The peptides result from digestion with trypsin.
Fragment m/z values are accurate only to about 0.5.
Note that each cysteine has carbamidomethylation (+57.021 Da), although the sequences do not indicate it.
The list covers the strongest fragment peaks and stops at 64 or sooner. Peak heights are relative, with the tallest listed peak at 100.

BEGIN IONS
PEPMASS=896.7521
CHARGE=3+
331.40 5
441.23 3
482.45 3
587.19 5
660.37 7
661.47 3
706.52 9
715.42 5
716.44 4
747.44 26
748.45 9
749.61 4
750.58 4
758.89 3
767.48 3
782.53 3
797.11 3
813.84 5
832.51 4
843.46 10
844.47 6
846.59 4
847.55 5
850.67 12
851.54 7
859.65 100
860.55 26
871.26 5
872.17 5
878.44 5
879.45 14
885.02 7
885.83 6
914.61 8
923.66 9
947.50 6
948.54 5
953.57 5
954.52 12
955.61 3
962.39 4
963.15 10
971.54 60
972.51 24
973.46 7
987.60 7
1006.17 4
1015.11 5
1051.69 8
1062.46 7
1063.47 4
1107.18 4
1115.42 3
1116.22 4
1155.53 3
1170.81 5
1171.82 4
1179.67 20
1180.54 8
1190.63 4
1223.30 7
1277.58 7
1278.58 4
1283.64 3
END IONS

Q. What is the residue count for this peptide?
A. It contains 24 residues.

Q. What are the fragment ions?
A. {"660.37": "y6", "747.44": "y7 +S", "846.59": "y8 +V", "947.50": "y9 +T", "1062.46": "y10 +D", "1190.63": "y11 +Q", "1277.58": "y12 +S", "767.48": "y14^2 +QQ", "859.65": "y16^2 +PS", "923.66": "y17^2 +Q", "987.60": "y18^2 +Q", "1223.30": "y22^2", "715.42": "b6", "843.46": "b7 +Q", "1155.53": "b10 +QPS", "1283.64": "b11 +Q", "706.52": "b12^2 +Q", "1015.11": "b18^2", "850.67": "y16-H2O^2", "953.57": "b8-H2O", "954.52": "b8-NH3", "971.54": "b8 or b17^2", "1179.67": "y21^2 or b21^2", "661.47": "y6+i", "748.45": "y7+i", "844.47": "b7+i", "948.54": "y9+i", "955.61": "b8-NH3+i", "1063.47": "y10+i", "1278.58": "y12+i"}

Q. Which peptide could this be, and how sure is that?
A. DKSQQQQQPSQQSQDTVSSNQPSK, 0.99

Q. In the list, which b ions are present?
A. b6, b7, b10, b11, b12 and b18.

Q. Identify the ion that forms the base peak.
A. At m/z 859.65 the ion is y16^2, which denotes the last 16 residues (PSQQSQDTVSSNQPSK), charge 2+.

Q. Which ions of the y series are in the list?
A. y6, y7, y8, y9, y10, y11, y12, y14, y16, y17, y18 and y22.